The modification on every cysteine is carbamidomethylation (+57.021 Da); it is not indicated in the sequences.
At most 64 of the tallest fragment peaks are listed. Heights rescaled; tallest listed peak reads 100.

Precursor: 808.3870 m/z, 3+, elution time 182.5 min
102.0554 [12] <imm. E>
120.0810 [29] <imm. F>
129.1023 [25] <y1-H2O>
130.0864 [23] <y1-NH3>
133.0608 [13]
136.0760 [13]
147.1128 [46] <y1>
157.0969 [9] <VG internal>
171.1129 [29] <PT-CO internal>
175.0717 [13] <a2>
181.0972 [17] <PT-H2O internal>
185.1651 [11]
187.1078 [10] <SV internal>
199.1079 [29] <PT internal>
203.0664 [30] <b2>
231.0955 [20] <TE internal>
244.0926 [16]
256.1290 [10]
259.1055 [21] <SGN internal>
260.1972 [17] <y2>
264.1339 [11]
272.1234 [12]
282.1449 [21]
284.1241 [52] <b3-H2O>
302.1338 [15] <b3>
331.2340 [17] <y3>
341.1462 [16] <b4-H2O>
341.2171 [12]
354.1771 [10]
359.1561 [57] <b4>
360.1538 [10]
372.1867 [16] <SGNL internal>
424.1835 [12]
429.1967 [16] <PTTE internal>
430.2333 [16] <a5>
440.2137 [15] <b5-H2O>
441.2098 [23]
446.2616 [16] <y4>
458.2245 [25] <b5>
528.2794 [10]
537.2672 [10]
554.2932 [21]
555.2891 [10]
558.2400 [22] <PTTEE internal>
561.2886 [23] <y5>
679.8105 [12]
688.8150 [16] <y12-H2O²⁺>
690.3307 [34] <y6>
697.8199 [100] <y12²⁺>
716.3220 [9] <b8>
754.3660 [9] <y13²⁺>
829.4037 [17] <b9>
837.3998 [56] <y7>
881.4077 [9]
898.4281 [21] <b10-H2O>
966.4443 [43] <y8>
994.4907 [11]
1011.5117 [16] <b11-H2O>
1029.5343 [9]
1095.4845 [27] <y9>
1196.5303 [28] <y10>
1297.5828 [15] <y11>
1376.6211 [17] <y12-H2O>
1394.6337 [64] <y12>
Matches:
  DSVGVSGNLSLPTTEEFEDDAIK	99%
Modified residues: none | Chemical formula: C103H163N25O42 | Calculated mass: 2422.1387 Da

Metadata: Source species: Homo sapiens. Recorded for this sample: material: colorectal tissue, microdissected cells (FFPE); clinical group: adenoma. For digestion, trypsin was used. Fragmentation by HCD.